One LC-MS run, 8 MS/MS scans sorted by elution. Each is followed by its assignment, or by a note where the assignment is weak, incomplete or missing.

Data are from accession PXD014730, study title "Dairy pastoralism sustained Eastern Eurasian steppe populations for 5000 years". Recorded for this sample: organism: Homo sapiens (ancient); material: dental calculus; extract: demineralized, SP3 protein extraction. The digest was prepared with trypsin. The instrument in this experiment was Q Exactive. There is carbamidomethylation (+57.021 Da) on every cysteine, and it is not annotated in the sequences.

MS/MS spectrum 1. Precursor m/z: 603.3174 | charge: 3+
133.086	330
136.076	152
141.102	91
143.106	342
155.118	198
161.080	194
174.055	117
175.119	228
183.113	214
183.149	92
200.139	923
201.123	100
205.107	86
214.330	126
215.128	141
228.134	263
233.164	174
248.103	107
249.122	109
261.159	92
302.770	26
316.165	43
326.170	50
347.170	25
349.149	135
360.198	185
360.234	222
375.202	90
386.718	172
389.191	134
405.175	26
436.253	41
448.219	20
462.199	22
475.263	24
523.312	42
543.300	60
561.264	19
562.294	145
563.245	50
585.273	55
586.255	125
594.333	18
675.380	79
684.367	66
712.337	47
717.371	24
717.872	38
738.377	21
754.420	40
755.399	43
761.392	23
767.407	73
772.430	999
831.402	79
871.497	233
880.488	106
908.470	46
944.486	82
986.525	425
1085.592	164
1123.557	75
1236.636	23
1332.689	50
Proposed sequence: NLFTGW(kyn)VDVPLSDKGR (confidence 90%)
Theoretical neutral mass: 1806.9264 Da
Precursor mass error: +2.2 ppm
Bond coverage: 12 of 15
Stretches of unproven order: N1-L2, G5-W6, K14-G15
Peaks accounted for:
133.086	330	?
136.076	152	?
141.102	91	?
143.106	342	?
155.118	198	?
161.080	194	?
174.055	117	?
175.119	228	y1
183.113	214	int. LS-H2O
183.149	92	?
200.139	923	a2
201.123	100	int. LS
205.107	86	?
214.330	126	?
215.128	141	?
228.134	263	b2
233.164	174	int. LF-CO
248.103	107	int. GW(kyn)
249.122	109	int. FT
261.159	92	int. LF
302.770	26	?
316.165	43	?
326.170	50	?
347.170	25	int. GW(kyn)V
349.149	135	int. TGW(kyn)
360.198	185	?
360.234	222	y3
375.202	90	b3
386.718	172	y7²⁺
389.191	134	?
405.175	26	int. W(kyn)VD
436.253	41	y8²⁺
448.219	20	int. TGW(kyn)V
462.199	22	int. GW(kyn)VD
475.263	24	y4
523.312	42	?
543.300	60	y10²⁺
561.264	19	?
562.294	145	y5
563.245	50	?
585.273	55	?
586.255	125	?
594.333	18	?
675.380	79	y6
684.367	66	?
712.337	47	?
717.371	24	y13²⁺
717.872	38	y13²⁺+i
738.377	21	?
754.420	40	y7-H2O
755.399	43	y7-NH3
761.392	23	?
767.407	73	?
772.430	999	y7
831.402	79	?
871.497	233	y8
880.488	106	?
908.470	46	?
944.486	82	?
986.525	425	y9
1085.592	164	y10
1123.557	75	?
1236.636	23	?
1332.689	50	y12

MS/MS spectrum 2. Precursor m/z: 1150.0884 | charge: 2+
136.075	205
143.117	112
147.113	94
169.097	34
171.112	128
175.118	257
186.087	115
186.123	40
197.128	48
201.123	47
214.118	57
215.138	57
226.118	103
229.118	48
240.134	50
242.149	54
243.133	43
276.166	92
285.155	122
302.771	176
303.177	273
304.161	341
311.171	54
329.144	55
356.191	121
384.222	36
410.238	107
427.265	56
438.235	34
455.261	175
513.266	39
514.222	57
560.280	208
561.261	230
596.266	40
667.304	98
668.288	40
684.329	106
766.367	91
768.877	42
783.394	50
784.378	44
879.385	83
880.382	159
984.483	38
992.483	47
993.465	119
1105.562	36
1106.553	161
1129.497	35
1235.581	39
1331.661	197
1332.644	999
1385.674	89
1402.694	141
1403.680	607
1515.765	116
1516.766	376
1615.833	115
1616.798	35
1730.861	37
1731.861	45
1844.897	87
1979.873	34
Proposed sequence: AVANVNDVIAPEIIGFDAADQ(deam)R (confidence 90%)
Theoretical neutral mass: 2298.1492 Da
Precursor mass error: +5.7 ppm
Bond coverage: 16 of 21
Stretches of unproven order: A1-V2, G15-D17, A18-D20
Peaks accounted for:
136.075	205	?
143.117	112	a2
147.113	94	?
169.097	34	int. AP
171.112	128	b2
175.118	257	y1
186.087	115	int. AN
186.123	40	int. NV-CO
197.128	48	?
201.123	47	?
214.118	57	int. NV
215.138	57	int. EI-CO
226.118	103	?
229.118	48	?
240.134	50	?
242.149	54	b3
243.133	43	int. EI
276.166	92	?
285.155	122	int. VAN
302.771	176	?
303.177	273	?
304.161	341	y2
311.171	54	?
329.144	55	int. VND
356.191	121	b4
384.222	36	int. VANV
410.238	107	?
427.265	56	a5
438.235	34	b5-NH3
455.261	175	b5
513.266	39	?
514.222	57	?
560.280	208	?
561.261	230	y5
596.266	40	?
667.304	98	b7-NH3
668.288	40	?
684.329	106	b7
766.367	91	b8-NH3
768.877	42	?
783.394	50	b8
784.378	44	?
879.385	83	?
880.382	159	y8
984.483	38	?
992.483	47	?
993.465	119	y9
1105.562	36	y21-H2O²⁺
1106.553	161	y10
1129.497	35	?
1235.581	39	y11
1331.661	197	?
1332.644	999	y12
1385.674	89	y13-H2O
1402.694	141	?
1403.680	607	y13
1515.765	116	?
1516.766	376	y14
1615.833	115	y15
1616.798	35	?
1730.861	37	y16
1731.861	45	y16+i
1844.897	87	y17
1979.873	34	?

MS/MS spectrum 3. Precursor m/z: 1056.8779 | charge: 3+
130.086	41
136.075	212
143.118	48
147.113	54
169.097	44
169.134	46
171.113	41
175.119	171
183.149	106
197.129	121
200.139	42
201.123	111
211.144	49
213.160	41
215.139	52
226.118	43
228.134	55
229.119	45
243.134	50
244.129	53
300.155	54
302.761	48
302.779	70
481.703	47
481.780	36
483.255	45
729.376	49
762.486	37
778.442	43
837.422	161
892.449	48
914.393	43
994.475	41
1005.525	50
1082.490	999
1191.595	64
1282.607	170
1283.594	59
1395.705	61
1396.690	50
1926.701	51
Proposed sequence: LKTDAEAYLGEPVTNAVITVPAYFNDAER at M+1 (confidence 90%)
Theoretical neutral mass: 3166.5823 Da
Bond coverage: 9 of 28
Stretches of unproven order: L1-A7, G10-E11, P12-A16, V17-I18, T19-V20, P21-A22, Y23-E28
Peaks accounted for:
130.086	41	?
136.075	212	Y immonium
143.118	48	int. LG-CO
147.113	54	?
169.097	44	int. PA
169.134	46	int. PV-CO
171.113	41	int. LG
175.119	171	y1
183.149	106	?
197.129	121	int. PV
200.139	42	?
201.123	111	int. VT
211.144	49	?
213.160	41	int. VI
215.139	52	int. IT
226.118	43	?
228.134	55	?
229.119	45	?
243.134	50	?
244.129	53	?
300.155	54	int. LGE
302.761	48	?
302.779	70	?
481.703	47	?
481.780	36	?
483.255	45	int. PVTNA
729.376	49	b7
762.486	37	?
778.442	43	?
837.422	161	b16²⁺
892.449	48	b8
914.393	43	y7
994.475	41	?
1005.525	50	b9
1082.490	999	y9
1191.595	64	b11
1282.607	170	y11
1283.594	59	?
1395.705	61	?
1396.690	50	?
1926.701	51	?

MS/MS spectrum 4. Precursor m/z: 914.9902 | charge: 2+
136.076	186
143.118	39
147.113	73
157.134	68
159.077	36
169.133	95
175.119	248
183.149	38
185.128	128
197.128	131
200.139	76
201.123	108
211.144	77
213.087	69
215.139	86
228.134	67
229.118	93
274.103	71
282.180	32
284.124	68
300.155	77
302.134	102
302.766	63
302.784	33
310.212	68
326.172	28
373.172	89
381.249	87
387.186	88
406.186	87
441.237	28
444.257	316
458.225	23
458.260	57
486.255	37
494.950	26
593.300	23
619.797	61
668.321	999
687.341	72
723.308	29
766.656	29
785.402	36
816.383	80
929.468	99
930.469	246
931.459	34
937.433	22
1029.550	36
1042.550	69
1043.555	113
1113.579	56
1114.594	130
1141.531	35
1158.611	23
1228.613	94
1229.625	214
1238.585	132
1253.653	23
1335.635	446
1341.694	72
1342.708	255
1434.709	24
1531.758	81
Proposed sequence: VSDAILDAILEQDPTAR at M+2 (confidence 90%)
Theoretical neutral mass: 1825.9422 Da
Bond coverage: 11 of 16
Stretches of unproven order: V1-D3, Q12-D13, P14-A16
Peaks accounted for:
136.076	186	?
143.118	39	?
147.113	73	?
157.134	68	?
159.077	36	?
169.133	95	?
175.119	248	y1
183.149	38	?
185.128	128	?
197.128	131	?
200.139	76	?
201.123	108	?
211.144	77	?
213.087	69	?
215.139	86	?
228.134	67	?
229.118	93	?
274.103	71	int. SDA
282.180	32	?
284.124	68	b3-H2O
300.155	77	int. DAI
302.134	102	b3
302.766	63	?
302.784	33	?
310.212	68	?
326.172	28	?
373.172	89	b4
381.249	87	?
387.186	88	int. SDAI
406.186	87	?
441.237	28	?
444.257	316	y4
458.225	23	?
458.260	57	a5
486.255	37	b5
494.950	26	?
593.300	23	?
619.797	61	?
668.321	999	?
687.341	72	y6
723.308	29	?
766.656	29	?
785.402	36	b8
816.383	80	y7
929.468	99	y8
930.469	246	y8+i
931.459	34	?
937.433	22	?
1029.550	36	?
1042.550	69	y9
1043.555	113	y9+i
1113.579	56	y10
1114.594	130	?
1141.531	35	?
1158.611	23	?
1228.613	94	y11
1229.625	214	y11+i
1238.585	132	?
1253.653	23	?
1335.635	446	?
1341.694	72	y12
1342.708	255	y12+i
1434.709	24	?
1531.758	81	?

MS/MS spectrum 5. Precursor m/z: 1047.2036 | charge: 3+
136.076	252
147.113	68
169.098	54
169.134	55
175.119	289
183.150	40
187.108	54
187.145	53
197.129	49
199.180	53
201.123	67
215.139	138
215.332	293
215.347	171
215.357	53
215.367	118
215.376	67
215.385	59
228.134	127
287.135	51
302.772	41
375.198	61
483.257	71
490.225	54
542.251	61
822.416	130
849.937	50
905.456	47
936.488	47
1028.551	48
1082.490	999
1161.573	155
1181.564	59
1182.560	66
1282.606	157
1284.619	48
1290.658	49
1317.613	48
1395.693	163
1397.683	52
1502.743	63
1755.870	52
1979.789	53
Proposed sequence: LKADAEAYLGEPVTNAVITVPAYFNDAER at M+2 (confidence 90%)
Theoretical neutral mass: 3136.5717 Da
Bond coverage: 9 of 28
Stretches of unproven order: L1-E11, P12-A16, P21-N25, A27-E28
Peaks accounted for:
136.076	252	Y immonium
147.113	68	?
169.098	54	int. PA
169.134	55	int. PV-CO
175.119	289	y1
183.150	40	?
187.108	54	?
187.145	53	int. IT-CO
197.129	49	int. PV
199.180	53	?
201.123	67	int. VT
215.139	138	int. IT
215.332	293	?
215.347	171	?
215.357	53	?
215.367	118	?
215.376	67	?
215.385	59	?
228.134	127	?
287.135	51	y2-NH3
302.772	41	?
375.198	61	y3
483.257	71	int. PVTNA
490.225	54	y4
542.251	61	?
822.416	130	b16²⁺
849.937	50	?
905.456	47	?
936.488	47	?
1028.551	48	b20²⁺
1082.490	999	y9
1161.573	155	b11
1181.564	59	y10
1182.560	66	y10+i
1282.606	157	y11
1284.619	48	?
1290.658	49	?
1317.613	48	?
1395.693	163	y12
1397.683	52	?
1502.743	63	?
1755.870	52	?
1979.789	53	?

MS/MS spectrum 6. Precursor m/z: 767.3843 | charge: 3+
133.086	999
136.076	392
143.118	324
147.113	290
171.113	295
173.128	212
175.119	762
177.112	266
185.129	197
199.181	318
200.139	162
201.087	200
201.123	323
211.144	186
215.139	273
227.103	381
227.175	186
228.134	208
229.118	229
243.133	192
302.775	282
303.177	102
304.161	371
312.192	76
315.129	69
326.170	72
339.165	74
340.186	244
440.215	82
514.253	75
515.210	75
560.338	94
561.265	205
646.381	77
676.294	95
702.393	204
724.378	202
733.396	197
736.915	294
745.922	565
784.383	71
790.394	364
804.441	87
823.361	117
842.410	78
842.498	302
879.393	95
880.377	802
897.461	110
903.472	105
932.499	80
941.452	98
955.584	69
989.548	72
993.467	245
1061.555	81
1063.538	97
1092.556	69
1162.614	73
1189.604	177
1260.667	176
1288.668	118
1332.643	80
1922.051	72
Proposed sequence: AVANVN(deam)DVIAPEIIGFDAADQ(deam)R (confidence 65%); or AVAN(deam)VNDVIAPEIIGFDAADQ(deam)R (confidence 25%)
Same sequence; the site is what is uncertain.
Peaks accounted for (top candidate):
133.086	999	?
136.076	392	?
143.118	324	a2
147.113	290	?
171.113	295	b2
173.128	212	?
175.119	762	y1
177.112	266	?
185.129	197	?
199.181	318	?
200.139	162	?
201.087	200	?
201.123	323	?
211.144	186	?
215.139	273	?
227.103	381	?
227.175	186	?
228.134	208	?
229.118	229	?
243.133	192	?
302.775	282	?
303.177	102	?
304.161	371	y2
312.192	76	?
315.129	69	?
326.170	72	?
339.165	74	b4-NH3
340.186	244	int. PEI
440.215	82	?
514.253	75	?
515.210	75	?
560.338	94	?
561.265	205	y5
646.381	77	?
676.294	95	y6
702.393	204	?
724.378	202	?
733.396	197	?
736.915	294	?
745.922	565	?
784.383	71	b8
790.394	364	?
804.441	87	?
823.361	117	y7
842.410	78	?
842.498	302	?
879.393	95	?
880.377	802	y8
897.461	110	b9
903.472	105	?
932.499	80	?
941.452	98	?
955.584	69	?
989.548	72	?
993.467	245	y9
1061.555	81	?
1063.538	97	?
1092.556	69	?
1162.614	73	?
1189.604	177	?
1260.667	176	?
1288.668	118	?
1332.643	80	y12
1922.051	72	?

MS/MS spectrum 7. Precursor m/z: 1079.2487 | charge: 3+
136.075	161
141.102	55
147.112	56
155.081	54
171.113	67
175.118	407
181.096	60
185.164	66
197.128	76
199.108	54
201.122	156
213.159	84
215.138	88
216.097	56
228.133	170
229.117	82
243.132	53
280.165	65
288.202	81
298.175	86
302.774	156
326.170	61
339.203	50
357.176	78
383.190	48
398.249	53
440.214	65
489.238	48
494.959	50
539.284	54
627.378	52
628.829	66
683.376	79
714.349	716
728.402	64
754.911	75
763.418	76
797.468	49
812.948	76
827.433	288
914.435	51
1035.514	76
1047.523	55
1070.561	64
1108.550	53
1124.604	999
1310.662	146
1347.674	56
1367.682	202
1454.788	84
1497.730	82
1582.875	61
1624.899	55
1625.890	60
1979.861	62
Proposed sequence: ARAVGIDLGTTNSVVAVLEGGEPTVIPNAEGAR at M+2 (confidence 90%)
Theoretical neutral mass: 3232.7052 Da
Bond coverage: 12 of 32
Stretches of unproven order: A1-V4, G5-D7, L8-S13, L18-E19, G21-E22, P23-V25, P27-A32
Peaks accounted for:
136.075	161	?
141.102	55	?
147.112	56	?
155.081	54	?
171.113	67	int. AV
175.118	407	y1
181.096	60	int. PT-H2O
185.164	66	int. VL-CO
197.128	76	?
199.108	54	int. PT
201.122	156	int. TV
213.159	84	int. VL
215.138	88	int. LE-CO
216.097	56	int. TN
228.133	170	int. AVG
229.117	82	int. ID
243.132	53	int. LE
280.165	65	int. PTV-H2O
288.202	81	?
298.175	86	int. PTV
302.774	156	?
326.170	61	?
339.203	50	?
357.176	78	int. LEGG
383.190	48	?
398.249	53	b4
440.214	65	?
489.238	48	?
494.959	50	?
539.284	54	?
627.378	52	?
628.829	66	b13²⁺
683.376	79	b7
714.349	716	y7
728.402	64	?
754.911	75	b16-NH3²⁺
763.418	76	b16²⁺
797.468	49	?
812.948	76	b17²⁺
827.433	288	y8
914.435	51	?
1035.514	76	?
1047.523	55	?
1070.561	64	?
1108.550	53	?
1124.604	999	y11
1310.662	146	y13
1347.674	56	?
1367.682	202	y14
1454.788	84	b15
1497.730	82	?
1582.875	61	?
1624.899	55	b17
1625.890	60	b17+i
1979.861	62	?

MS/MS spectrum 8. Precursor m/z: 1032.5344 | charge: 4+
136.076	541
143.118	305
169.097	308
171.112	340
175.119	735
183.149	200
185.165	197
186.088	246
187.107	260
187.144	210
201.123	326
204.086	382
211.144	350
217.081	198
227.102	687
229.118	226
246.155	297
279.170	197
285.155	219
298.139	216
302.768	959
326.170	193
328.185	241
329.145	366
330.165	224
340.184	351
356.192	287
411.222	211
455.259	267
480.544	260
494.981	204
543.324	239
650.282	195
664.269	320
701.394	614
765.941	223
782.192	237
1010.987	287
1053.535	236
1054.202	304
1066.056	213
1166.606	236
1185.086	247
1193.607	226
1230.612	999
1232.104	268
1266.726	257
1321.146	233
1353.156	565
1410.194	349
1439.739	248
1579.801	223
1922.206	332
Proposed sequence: AVANVNDVIAPEIIGFDAADQRGLDQLM(ox)IELDGTPNKGK at M+3 (confidence 50%); or AVANVN(deam)DVIAPEIIGFDAADQRGLDQLM(ox)IELDGTPNKGK at M+2 (confidence 5%)
The extra dalton could be deamidation or an isotope peak.
Peaks accounted for (top candidate):
136.076	541	?
143.118	305	a2
169.097	308	?
171.112	340	b2
175.119	735	?
183.149	200	?
185.165	197	?
186.088	246	?
187.107	260	y2-NH3
187.144	210	?
201.123	326	?
204.086	382	?
211.144	350	?
217.081	198	?
227.102	687	?
229.118	226	?
246.155	297	?
279.170	197	?
285.155	219	?
298.139	216	?
302.768	959	?
326.170	193	?
328.185	241	?
329.145	366	?
330.165	224	?
340.184	351	?
356.192	287	b4
411.222	211	?
455.259	267	b5
480.544	260	?
494.981	204	?
543.324	239	y5
650.282	195	?
664.269	320	?
701.394	614	y7
765.941	223	?
782.192	237	?
1010.987	287	?
1053.535	236	?
1054.202	304	?
1066.056	213	?
1166.606	236	?
1185.086	247	y22-NH3²⁺
1193.607	226	b12
1230.612	999	?
1232.104	268	?
1266.726	257	?
1321.146	233	?
1353.156	565	y25²⁺
1410.194	349	?
1439.739	248	?
1579.801	223	?
1922.206	332	?